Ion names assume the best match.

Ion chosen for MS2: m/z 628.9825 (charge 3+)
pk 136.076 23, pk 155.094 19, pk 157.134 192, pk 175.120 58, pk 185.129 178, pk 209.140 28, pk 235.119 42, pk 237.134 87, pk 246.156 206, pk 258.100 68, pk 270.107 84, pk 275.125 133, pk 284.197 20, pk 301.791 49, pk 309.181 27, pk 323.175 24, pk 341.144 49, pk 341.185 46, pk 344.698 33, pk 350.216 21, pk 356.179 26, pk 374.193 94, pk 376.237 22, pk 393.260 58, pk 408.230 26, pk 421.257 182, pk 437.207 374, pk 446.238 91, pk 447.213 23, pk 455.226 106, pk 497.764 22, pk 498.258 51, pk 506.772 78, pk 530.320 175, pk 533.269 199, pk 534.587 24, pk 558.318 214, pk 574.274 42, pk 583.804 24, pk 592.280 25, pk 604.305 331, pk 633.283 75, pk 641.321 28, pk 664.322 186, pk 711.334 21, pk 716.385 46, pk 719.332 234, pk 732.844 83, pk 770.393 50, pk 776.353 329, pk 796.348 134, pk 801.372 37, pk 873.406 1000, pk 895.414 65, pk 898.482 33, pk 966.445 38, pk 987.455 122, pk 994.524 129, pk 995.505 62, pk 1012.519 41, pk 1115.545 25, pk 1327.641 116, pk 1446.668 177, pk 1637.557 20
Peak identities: 175.12 y1 +R, 246.16 y2 +A, 446.24 y4 +AE, 533.27 y5 +S, 604.31 y6 +A, 719.33 y7 +D, 776.35 y8 +G, 873.41 y9 +P, 437.21 y9(2+), 987.46 y10 +N, 1115.55 y11 +K, 1327.64 y13 +PD, 664.32 y13(2+), 732.84 y14(2+) +H, 801.37 y15(2+) +H, 534.59 y15(3+), 185.13 b2 +AI, 284.20 b3 +V, 421.26 b4 +H, 558.32 b5 +H, 770.39 b7 +PD, 898.48 b8 +K, 1012.52 b9 +N, 506.77 b9(2+), 583.80 b11(2+) +PG, 641.32 b12(2+) +D, 1446.67 y14-18, 994.52 b9-18, 995.51 b9-17, 497.76 b9-18(2+), 498.26 b9-17(2+), 157.13 a2, 393.26 a4, 530.32 a5, 209.14 int VH-28, 235.12 int HP, 237.13 int VH, 270.11 int PGD, 275.13 int HH, 341.14 int PGDA, 341.19 int PDK, 374.19 int VHH, 455.23 int PDKN
First choice: AIVHHPDKNPGDASAEAR
Conf.: very strong
Competing matches: nothing close
Elemental formula: C79H125N27O27
Calculated monoisotopic mass: 1883.9238 Da
Error: +1.0 ppm
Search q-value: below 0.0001
Protein match: J domain-containing protein (SMACR_02254, A0A8S8ZID9)
Protein's organism: Sordaria macrospora
Observed mass: 1883.926 Da
Cleavage: one end was not made by the enzyme
Stretches of unproven order: A1-I2, P6-D7, A15-E16

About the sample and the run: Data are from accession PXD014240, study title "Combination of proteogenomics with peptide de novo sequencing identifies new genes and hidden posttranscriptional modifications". Source organism: Sordaria macrospora. Sample conditions: strain: R19027 (wild type); genotype: wild type; genome: PRJNA391581; material: mycelium; time: 7 days; medium: BMM liquid medium; method: trypsin digestion, pH 8. The peptides result from digestion with trypsin.